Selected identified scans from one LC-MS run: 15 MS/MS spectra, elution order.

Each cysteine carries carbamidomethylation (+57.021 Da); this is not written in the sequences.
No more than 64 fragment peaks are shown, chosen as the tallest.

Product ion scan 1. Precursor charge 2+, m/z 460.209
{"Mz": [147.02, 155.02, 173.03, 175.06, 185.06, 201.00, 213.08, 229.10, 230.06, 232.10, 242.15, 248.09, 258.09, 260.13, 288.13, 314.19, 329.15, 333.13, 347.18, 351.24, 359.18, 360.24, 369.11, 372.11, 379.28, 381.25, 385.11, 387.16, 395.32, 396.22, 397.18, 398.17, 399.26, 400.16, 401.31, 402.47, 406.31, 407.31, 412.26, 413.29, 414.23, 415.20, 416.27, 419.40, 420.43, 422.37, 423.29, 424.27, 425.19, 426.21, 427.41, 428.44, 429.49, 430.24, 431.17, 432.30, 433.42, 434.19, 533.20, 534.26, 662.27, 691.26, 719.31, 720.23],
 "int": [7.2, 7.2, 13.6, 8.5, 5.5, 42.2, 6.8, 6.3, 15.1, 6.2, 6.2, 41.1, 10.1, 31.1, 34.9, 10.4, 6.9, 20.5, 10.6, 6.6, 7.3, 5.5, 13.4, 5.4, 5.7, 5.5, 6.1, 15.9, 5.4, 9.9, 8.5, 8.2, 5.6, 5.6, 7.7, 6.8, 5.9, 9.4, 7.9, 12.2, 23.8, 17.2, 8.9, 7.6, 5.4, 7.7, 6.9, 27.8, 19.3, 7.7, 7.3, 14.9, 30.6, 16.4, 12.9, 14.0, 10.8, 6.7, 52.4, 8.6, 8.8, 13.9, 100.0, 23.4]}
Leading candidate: AEGEAESAR, 99%
Ions assigned: 173.03 is a2, 175.06 is y1, 201.00 is b2, 229.10 is y2-NH3, 230.06 is a3, 258.09 is b3, 333.13 is y3, 369.11 is b4-H2O, 387.16 is b4, 533.20 is y5, 534.26 is y5+i, 662.27 is y6, 719.31 is y7, 720.23 is y7+i

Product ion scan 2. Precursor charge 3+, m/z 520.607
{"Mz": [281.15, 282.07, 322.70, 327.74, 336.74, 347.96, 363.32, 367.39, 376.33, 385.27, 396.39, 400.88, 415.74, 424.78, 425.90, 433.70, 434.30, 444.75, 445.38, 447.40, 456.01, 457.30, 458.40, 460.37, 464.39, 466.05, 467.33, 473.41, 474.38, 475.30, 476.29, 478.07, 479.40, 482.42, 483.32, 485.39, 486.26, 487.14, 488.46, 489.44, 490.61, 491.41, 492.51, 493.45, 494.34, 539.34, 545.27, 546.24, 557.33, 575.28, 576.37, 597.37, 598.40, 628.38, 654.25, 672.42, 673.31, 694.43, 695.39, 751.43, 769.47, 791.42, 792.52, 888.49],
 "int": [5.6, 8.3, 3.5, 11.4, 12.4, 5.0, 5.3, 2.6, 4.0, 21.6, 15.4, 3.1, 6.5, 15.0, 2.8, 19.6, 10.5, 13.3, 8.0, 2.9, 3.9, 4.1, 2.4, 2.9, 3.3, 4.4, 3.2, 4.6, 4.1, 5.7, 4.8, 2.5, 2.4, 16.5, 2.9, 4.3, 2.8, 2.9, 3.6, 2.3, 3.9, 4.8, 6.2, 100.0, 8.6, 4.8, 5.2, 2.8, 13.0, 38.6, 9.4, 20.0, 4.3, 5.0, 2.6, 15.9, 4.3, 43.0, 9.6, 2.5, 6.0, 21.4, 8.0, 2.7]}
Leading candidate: KEESTPPPPPPQQK, 90%
Ions assigned: 336.74 is b6^2, 385.27 is b7^2 or y3-H2O, 396.39 is y7^2, 424.78 is b8-H2O^2, 433.70 is b8^2, 444.75 is y8^2, 482.42 is b9^2, 493.45 is y9^2, 557.33 is b5-H2O, 575.28 is b5, 576.37 is b5+i, 597.37 is y5, 598.40 is y5+i, 672.42 is b6, 673.31 is b6+i, 694.43 is y6, 695.39 is y6+i, 751.43 is b7-H2O, 769.47 is b7, 791.42 is y7, 792.52 is y7+i, 888.49 is y8

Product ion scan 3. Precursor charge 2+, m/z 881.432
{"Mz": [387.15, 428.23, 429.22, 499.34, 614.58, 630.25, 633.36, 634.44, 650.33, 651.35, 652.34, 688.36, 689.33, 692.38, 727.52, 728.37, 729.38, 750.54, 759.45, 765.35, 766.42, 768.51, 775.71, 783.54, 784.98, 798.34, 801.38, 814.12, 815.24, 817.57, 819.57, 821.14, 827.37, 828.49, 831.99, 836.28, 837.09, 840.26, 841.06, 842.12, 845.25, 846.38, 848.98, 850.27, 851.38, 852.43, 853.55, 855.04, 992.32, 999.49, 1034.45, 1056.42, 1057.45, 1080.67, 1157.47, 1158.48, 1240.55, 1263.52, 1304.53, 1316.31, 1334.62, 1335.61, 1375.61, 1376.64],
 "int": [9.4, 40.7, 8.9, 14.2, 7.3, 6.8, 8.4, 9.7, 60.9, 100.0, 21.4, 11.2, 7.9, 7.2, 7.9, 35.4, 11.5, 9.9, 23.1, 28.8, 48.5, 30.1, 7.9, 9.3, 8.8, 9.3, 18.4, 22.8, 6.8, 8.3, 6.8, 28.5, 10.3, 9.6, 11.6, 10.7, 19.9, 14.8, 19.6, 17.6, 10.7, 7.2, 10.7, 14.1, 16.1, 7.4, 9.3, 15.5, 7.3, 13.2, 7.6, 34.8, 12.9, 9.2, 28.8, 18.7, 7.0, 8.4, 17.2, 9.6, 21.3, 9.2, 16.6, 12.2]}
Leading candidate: LICAM(+15.99)TGDGVNDAPALK, 99%
Ions assigned: 387.15 is b3, 428.23 is y4, 429.22 is y4+i, 499.34 is y5, 688.36 is b6-H2O or y14^2, 728.37 is y7, 729.38 is y7+i, 768.51 is y15^2, 827.37 is y8, 999.49 is y10, 1034.45 is b10, 1056.42 is y11, 1057.45 is y11+i, 1157.47 is y12, 1158.48 is y12+i, 1263.52 is b12, 1304.53 is y13, 1334.62 is b13, 1335.61 is b13+i, 1375.61 is y14, 1376.64 is y14+i

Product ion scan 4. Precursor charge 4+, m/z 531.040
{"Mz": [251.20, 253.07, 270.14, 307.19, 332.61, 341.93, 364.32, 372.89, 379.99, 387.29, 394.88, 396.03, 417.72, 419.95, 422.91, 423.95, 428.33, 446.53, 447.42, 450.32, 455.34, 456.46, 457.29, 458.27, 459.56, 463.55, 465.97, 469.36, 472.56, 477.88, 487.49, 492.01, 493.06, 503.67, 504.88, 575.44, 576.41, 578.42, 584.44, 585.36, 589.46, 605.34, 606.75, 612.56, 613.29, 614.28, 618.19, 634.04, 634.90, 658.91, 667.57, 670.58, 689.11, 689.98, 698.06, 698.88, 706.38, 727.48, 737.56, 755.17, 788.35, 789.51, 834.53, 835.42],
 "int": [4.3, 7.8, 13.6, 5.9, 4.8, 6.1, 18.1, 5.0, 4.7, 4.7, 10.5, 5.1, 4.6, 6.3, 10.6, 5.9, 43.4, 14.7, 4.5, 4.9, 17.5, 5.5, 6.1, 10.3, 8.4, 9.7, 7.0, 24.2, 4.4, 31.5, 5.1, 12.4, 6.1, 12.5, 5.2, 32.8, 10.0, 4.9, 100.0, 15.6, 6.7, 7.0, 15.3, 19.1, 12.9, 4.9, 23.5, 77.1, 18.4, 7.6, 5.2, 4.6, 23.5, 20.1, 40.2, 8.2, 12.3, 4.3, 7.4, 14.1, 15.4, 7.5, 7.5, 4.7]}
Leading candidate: IRPM(+15.99)VNQVELHPLFQQR, 99%
Ions assigned: 270.14 is b2, 364.32 is b6^2, 394.88 is y6^2, 428.33 is b7^2, 477.88 is b8^2, 503.67 is y12^3, 575.44 is y9-H2O^2, 584.44 is y9^2, 613.29 is b5, 614.28 is b5+i, 618.19 is y15^3, 634.04 is y10^2, 698.06 is y11^2, 727.48 is b6, 755.17 is y12^2, 788.35 is y6, 789.51 is y6+i

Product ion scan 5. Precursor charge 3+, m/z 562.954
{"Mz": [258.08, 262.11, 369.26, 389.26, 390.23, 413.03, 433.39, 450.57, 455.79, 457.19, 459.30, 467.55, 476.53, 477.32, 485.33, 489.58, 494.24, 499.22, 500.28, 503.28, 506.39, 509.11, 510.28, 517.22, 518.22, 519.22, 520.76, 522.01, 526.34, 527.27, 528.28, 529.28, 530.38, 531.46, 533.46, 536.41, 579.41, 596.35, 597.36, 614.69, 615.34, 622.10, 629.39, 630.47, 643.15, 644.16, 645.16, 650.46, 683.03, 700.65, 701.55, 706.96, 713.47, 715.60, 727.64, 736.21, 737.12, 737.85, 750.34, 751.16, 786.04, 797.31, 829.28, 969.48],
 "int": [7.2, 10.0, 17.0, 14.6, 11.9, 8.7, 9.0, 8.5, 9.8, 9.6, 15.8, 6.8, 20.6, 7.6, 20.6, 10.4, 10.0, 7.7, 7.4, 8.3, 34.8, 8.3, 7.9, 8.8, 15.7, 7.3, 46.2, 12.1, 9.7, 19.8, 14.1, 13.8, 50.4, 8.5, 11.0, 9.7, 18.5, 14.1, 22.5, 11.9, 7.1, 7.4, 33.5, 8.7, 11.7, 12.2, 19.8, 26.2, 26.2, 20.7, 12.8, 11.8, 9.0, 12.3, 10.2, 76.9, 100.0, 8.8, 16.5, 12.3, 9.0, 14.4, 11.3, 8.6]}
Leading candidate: APGENQTMASAVAALQK, 90%
Ions assigned: 258.08 is y2-NH3, 459.30 is y4, 494.24 is b10^2, 520.76 is b11-H2O^2, 530.38 is y5, 531.46 is y5+i, 579.41 is b12^2 or b6-H2O, 597.36 is b6, 629.39 is y6, 630.47 is y6+i, 650.46 is b14^2, 700.65 is y7, 706.96 is b15^2, 829.28 is b8

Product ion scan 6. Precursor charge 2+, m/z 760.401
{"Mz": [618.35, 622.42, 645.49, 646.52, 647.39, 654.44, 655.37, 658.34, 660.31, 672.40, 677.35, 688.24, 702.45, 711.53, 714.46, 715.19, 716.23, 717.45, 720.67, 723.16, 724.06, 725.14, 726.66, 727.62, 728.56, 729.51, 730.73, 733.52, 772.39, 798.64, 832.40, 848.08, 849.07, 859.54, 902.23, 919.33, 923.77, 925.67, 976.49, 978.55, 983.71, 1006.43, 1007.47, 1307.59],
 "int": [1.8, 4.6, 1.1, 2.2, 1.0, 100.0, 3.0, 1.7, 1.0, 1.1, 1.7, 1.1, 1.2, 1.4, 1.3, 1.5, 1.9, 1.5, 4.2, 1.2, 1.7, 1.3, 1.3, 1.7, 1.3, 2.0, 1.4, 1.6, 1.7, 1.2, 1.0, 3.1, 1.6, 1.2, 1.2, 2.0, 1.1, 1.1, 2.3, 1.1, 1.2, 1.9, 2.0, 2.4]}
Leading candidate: VIPGFM(+15.99)IQGGDITR, 90%
Ions assigned: 654.44 is y12^2, 1307.59 is y12

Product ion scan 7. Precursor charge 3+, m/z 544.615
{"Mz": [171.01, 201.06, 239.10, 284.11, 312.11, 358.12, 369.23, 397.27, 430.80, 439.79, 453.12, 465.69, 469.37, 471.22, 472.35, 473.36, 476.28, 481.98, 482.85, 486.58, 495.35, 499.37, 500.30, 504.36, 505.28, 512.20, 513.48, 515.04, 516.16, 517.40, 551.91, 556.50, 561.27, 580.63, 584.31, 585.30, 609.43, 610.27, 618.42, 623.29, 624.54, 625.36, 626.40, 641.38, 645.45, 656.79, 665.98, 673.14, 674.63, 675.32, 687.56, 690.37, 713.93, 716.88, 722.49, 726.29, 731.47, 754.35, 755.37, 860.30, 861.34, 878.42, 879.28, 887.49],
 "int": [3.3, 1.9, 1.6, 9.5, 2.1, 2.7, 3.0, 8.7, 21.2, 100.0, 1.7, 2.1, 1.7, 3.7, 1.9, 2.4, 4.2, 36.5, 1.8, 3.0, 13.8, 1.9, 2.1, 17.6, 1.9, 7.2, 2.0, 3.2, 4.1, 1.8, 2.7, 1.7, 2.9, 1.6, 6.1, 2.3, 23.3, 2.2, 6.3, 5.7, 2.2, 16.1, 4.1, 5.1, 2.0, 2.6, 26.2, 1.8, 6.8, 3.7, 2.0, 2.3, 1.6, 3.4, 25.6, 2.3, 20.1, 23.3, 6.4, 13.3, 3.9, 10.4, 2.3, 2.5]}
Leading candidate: AVLIDLEPGTM(+15.99)DSVR, 99%
Ions assigned: 171.01 is b2, 284.11 is b3, 312.11 is y5^2, 397.27 is b4, 430.80 is y8-H2O^2, 439.79 is y8^2, 476.28 is y4, 495.35 is y9-H2O^2, 504.36 is y9^2, 512.20 is b5, 609.43 is y11-H2O^2, 618.42 is y11^2, 623.29 is y5, 625.36 is b6, 626.40 is b6+i, 665.98 is y12-H2O^2, 722.49 is y13-H2O^2, 731.47 is y13^2, 754.35 is b7, 755.37 is b7+i, 878.42 is y8, 879.28 is y8+i

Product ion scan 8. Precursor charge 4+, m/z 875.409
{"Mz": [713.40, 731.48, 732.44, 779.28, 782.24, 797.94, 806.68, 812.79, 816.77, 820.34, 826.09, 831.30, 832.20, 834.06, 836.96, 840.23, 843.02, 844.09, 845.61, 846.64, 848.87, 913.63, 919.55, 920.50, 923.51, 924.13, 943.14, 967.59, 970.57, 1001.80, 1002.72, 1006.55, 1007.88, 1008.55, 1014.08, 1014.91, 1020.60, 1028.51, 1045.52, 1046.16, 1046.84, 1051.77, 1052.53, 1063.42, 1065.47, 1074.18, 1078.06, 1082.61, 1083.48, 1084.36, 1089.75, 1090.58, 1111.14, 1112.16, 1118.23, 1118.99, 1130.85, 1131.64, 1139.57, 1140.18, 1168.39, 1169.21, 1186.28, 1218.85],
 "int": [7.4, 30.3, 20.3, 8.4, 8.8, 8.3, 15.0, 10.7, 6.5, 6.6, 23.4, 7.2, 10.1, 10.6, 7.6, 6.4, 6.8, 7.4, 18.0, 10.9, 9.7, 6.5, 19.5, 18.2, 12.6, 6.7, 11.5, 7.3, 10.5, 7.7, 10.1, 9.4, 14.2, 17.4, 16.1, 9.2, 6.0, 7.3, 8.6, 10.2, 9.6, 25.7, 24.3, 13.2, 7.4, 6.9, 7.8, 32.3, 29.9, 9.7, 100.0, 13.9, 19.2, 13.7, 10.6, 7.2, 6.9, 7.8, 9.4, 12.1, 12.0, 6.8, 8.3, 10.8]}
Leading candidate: KEAESCDCLQGFQICHSLGGGTGSGMGTLLISK, 99%
Ions assigned: 731.48 is y7, 820.34 is b7, 834.06 is b14^2, 836.96 is y18^2, 919.55 is y9, 1006.55 is y10, 1063.42 is y11, 1082.61 is b18^2, 1111.14 is b19^2 or y22^2, 1139.57 is b20^2 or y23^2, 1218.85 is b22^2

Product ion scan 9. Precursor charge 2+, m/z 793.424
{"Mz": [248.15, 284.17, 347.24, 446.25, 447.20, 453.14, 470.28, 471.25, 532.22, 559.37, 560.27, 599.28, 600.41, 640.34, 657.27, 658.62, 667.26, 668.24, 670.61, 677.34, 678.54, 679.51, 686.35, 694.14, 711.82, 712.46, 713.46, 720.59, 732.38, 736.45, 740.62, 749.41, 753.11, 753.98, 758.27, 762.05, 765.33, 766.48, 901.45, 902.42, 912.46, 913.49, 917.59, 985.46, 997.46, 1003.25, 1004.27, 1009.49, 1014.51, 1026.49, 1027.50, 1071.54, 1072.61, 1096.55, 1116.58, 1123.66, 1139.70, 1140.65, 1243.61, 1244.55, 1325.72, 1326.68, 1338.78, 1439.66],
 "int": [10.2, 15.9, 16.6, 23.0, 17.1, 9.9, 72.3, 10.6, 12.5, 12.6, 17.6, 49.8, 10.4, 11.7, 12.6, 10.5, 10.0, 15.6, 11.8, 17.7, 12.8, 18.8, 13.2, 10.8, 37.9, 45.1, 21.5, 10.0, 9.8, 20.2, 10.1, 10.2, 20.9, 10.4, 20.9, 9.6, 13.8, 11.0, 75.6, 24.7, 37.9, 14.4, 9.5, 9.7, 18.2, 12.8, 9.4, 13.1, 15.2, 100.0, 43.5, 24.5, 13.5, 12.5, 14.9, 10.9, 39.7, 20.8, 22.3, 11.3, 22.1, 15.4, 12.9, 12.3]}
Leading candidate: DLNGDGINDIIVVTK, 99%
Ions assigned: 248.15 is y2, 347.24 is y3, 446.25 is y4, 559.37 is y5, 667.26 is b7-H2O, 668.24 is b7-NH3, 679.51 is y13^2, 901.45 is y8, 902.42 is y8+i, 997.46 is y9-NH3, 1009.49 is b10-H2O, 1014.51 is y9, 1071.54 is y10, 1072.61 is y10+i, 1243.61 is y12, 1244.55 is y12+i, 1338.78 is b13, 1439.66 is b14

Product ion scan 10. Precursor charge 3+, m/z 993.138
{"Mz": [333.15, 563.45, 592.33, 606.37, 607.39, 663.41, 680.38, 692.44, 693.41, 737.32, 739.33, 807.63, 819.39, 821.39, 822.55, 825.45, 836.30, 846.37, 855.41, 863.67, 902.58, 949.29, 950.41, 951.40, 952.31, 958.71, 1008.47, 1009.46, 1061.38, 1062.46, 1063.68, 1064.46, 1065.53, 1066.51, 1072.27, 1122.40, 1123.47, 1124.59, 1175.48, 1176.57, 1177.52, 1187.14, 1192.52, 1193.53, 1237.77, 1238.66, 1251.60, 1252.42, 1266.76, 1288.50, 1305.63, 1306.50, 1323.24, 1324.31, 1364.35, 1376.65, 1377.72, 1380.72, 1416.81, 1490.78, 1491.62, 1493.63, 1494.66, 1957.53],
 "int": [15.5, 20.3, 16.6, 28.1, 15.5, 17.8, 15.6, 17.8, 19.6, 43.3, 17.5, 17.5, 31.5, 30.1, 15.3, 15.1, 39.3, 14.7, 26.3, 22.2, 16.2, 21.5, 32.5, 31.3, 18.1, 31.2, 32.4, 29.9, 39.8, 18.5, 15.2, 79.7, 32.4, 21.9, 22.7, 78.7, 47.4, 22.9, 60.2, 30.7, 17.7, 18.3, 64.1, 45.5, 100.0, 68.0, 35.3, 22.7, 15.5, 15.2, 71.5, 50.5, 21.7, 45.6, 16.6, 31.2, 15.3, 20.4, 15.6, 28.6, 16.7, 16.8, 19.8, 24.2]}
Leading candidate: SKDCTQVEINPLVELENGDVMCIDAK, 99%
Ions assigned: 333.15 is y3, 592.33 is b5, 606.37 is y5, 693.41 is b12^2, 737.32 is y6, 807.63 is b14^2, 819.39 is b7, 836.30 is y7, 855.41 is b15-NH3^2 or b15-H2O^2, 863.67 is b15^2, 958.71 is y17^2, 1008.47 is y9, 1061.38 is b9, 1062.46 is b9+i, 1122.40 is y10, 1123.47 is y10+i, 1175.48 is b10, 1176.57 is b10+i, 1251.60 is y11, 1252.42 is y11+i, 1266.76 is b22^2, 1323.24 is b23^2, 1324.31 is y23^2, 1364.35 is y12, 1380.72 is b24^2, 1493.63 is y13

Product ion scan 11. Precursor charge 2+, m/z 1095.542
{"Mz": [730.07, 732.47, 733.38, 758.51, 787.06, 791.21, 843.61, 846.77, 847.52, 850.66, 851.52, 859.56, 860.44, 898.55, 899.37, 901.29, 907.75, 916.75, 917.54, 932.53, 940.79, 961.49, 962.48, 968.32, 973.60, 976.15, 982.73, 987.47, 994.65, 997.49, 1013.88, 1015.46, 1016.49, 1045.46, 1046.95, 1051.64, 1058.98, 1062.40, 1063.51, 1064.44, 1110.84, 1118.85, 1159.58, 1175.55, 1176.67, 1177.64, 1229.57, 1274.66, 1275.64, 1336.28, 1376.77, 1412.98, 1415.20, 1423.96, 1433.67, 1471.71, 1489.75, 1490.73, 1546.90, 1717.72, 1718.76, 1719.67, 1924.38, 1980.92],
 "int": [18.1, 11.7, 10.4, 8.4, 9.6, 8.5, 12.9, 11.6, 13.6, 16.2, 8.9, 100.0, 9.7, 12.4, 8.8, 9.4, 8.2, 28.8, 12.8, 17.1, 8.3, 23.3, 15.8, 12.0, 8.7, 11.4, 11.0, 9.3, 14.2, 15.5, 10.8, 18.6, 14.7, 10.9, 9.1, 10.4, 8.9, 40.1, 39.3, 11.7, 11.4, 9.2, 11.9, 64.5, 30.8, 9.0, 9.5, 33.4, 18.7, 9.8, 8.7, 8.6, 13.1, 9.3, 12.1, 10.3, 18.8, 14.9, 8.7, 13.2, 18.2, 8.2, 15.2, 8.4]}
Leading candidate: MILDPMGGTVLTNDGNCILR, 99%
Ions assigned: 732.47 is y6, 847.52 is y7, 859.56 is y16^2, 961.49 is y8, 962.48 is y8+i, 973.60 is y18^2, 987.47 is a10, 997.49 is b10-H2O, 1015.46 is b10, 1016.49 is b10+i, 1045.46 is y9-NH3, 1062.40 is y9, 1175.55 is y10, 1176.67 is y10+i, 1229.57 is b12, 1274.66 is y11, 1275.64 is y11+i, 1471.71 is y14-H2O, 1489.75 is y14, 1490.73 is y14+i, 1717.72 is y16

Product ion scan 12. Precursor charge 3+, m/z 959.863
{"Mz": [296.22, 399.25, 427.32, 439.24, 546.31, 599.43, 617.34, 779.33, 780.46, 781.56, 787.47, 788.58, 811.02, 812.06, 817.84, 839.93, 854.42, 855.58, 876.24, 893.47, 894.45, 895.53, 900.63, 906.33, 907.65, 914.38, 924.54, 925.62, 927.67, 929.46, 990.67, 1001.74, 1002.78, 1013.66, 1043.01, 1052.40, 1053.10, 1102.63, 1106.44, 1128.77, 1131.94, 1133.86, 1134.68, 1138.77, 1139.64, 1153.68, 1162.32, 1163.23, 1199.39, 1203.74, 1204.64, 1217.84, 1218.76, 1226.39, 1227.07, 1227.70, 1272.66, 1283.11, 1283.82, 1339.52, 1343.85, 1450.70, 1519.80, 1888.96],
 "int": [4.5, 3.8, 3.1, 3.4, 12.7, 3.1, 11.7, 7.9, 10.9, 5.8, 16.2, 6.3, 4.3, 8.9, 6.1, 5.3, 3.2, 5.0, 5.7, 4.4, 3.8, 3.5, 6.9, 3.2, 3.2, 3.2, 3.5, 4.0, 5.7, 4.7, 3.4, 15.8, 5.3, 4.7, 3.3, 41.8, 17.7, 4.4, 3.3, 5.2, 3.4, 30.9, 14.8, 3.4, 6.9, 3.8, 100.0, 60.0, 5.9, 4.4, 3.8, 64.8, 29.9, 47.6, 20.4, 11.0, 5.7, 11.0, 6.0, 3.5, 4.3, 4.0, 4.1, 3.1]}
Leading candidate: VTLIQGYTIPILDQGHDLIGLAPTGSGK, 99%
Ions assigned: 296.22 is b3-H2O, 427.32 is b4, 546.31 is y6, 599.43 is y7-H2O, 617.34 is y7, 787.47 is y9, 788.58 is y9+i, 812.06 is y24-H2O^3, 839.93 is y17^2, 900.63 is y10, 1001.74 is y20^2, 1013.66 is y11, 1052.40 is y21^2, 1128.77 is y12, 1133.86 is y22^2, 1162.32 is y23^2, 1226.39 is y24^2, 1283.11 is y25^2, 1339.52 is y26^2, 1450.70 is y15, 1888.96 is y19

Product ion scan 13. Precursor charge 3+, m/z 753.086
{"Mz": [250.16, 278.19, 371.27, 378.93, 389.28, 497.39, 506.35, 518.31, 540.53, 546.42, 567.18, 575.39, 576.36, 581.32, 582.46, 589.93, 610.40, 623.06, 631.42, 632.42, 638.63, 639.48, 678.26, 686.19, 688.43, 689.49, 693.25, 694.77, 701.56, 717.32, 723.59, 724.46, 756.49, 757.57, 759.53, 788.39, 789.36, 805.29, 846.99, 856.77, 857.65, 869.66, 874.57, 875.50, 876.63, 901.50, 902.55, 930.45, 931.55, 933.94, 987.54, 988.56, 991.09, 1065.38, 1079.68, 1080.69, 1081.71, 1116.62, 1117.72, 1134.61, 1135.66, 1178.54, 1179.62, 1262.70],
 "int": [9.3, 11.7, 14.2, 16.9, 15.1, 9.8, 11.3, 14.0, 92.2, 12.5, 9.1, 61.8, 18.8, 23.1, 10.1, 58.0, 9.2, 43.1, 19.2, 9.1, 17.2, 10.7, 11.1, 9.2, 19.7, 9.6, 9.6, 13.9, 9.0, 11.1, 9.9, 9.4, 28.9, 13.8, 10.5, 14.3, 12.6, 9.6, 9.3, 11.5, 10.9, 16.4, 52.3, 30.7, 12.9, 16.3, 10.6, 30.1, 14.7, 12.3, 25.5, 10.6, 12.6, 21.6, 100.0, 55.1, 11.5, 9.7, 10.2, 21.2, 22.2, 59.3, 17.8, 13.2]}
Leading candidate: NYIDSTIGSNIPIIPISAQLK, 90%
Ions assigned: 250.16 is a2, 278.19 is b2, 371.27 is y3-NH3, 378.93 is y7^2, 506.35 is b4, 540.53 is y10^2, 546.42 is y5, 589.93 is b11^2, 638.63 is b12^2, 694.77 is b13^2, 756.49 is y7, 757.57 is y7+i, 856.77 is b16^2, 869.66 is y8, 933.94 is y18^2, 1079.68 is y10, 1080.69 is y10+i, 1178.54 is b11, 1179.62 is b11+i

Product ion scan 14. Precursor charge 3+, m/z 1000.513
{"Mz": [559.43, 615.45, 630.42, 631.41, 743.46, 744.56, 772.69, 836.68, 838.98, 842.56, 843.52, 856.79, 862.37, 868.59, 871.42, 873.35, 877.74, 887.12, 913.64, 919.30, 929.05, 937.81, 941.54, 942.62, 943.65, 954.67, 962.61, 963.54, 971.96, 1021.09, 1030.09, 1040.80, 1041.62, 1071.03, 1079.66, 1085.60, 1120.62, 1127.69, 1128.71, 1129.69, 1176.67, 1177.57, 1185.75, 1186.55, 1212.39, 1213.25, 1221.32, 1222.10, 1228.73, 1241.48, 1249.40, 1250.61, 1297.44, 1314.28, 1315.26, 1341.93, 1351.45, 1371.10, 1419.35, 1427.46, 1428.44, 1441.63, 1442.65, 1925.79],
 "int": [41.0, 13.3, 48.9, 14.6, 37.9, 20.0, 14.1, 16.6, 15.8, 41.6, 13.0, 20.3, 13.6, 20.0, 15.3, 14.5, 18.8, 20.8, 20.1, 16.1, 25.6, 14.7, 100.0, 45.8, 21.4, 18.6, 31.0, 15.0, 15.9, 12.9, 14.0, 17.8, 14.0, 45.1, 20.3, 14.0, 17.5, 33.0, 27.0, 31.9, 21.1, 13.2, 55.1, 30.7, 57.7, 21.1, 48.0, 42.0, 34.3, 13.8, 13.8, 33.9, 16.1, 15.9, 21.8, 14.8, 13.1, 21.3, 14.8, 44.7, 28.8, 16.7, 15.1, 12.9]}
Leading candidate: SLVDIAM(+15.99)SQDHEVGDGTTSVVVLAGELLK, 99%
Ions assigned: 559.43 is y5, 630.42 is y6, 631.41 is y6+i, 743.46 is y7, 744.56 is y7+i, 842.56 is y8, 843.52 is y8+i, 941.54 is y9, 942.62 is y9+i, 962.61 is y19^2, 1021.09 is b20-H2O^2, 1030.09 is b20^2, 1040.80 is y10, 1041.62 is y10+i, 1079.66 is b21^2, 1127.69 is y11, 1128.71 is y11+i, 1176.67 is b23-H2O^2, 1185.75 is b23^2, 1221.32 is b24^2, 1228.73 is y12, 1314.28 is b26^2, 1371.10 is b27^2, 1427.46 is b28^2, 1441.63 is b13, 1442.65 is b13+i

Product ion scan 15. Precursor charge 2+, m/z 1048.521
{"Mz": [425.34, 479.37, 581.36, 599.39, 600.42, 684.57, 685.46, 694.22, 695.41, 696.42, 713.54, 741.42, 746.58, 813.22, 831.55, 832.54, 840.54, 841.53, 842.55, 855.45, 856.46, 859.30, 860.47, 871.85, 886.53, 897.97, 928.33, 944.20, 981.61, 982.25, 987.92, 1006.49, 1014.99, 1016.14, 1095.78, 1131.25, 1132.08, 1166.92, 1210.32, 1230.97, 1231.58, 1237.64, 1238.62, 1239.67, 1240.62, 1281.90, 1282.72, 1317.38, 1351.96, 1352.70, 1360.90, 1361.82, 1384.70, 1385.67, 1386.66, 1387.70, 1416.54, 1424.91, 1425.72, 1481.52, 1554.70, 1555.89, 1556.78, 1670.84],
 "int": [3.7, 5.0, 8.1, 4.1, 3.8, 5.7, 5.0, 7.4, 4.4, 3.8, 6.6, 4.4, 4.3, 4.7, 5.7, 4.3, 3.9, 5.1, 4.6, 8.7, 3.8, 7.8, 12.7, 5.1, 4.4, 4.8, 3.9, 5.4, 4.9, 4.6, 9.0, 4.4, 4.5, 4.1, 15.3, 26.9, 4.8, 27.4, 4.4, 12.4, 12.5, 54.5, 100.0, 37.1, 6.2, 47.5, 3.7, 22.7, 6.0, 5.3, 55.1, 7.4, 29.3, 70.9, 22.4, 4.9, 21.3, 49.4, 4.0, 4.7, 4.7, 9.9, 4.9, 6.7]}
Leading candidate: ELLADGIFPVWNFDGSSTK, 90%
Ions assigned: 479.37 is y5, 581.36 is b6-H2O, 599.39 is b6, 741.42 is y7, 831.55 is a8, 841.53 is b8-H2O, 855.45 is y8, 856.46 is y8+i, 859.30 is b8, 1237.64 is y11, 1384.70 is y12, 1554.70 is y14

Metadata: The sample under study is from Trypanosoma cruzi Dm28c. Sample details: strain: Dm28c; genotype: wild type. Cleavage enzyme: trypsin. Source instrument: LTQ Orbitrap XL ETD. The fragment scans are low resolution (about ±0.5 m/z).